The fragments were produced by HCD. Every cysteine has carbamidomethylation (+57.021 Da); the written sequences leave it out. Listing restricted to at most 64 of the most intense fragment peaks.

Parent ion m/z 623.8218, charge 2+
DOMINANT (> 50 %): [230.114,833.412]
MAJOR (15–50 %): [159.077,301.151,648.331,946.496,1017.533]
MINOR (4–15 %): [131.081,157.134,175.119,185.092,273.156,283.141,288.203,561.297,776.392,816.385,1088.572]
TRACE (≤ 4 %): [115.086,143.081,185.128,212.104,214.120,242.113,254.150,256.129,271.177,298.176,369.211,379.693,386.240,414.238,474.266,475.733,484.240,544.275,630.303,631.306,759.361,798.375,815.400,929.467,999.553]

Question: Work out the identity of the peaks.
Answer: 175.119 (y1 +R), 288.203 (y2 +L), 474.266 (y4 +GE), 561.297 (y5 +S), 648.331 (y6 +S), 776.392 (y7 +Q), 833.412 (y8 +G), 946.496 (y9 +I), 1017.533 (y10 +A), 1088.572 (y11 +A), 159.077 (b2 +SA), 230.114 (b3 +A), 301.151 (b4 +A), 414.238 (b5 +I), 271.177 (y2-17), 544.275 (y5-17), 631.306 (y6-17), 759.361 (y7-17), 379.693 (y7-18^2), 815.400 (y8-18), 816.385 (y8-17), 929.467 (y9-17), 212.104 (b3-18), 283.141 (b4-18), 131.081 (a2), 273.156 (a4), 386.240 (a5), 115.086 (int. AA-28), 143.081 (int. AA), 157.134 (int. AI-28), 185.128 (int. AI), 214.120 (int. AAA)

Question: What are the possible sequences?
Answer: SAAAIGQSSGELR [firm]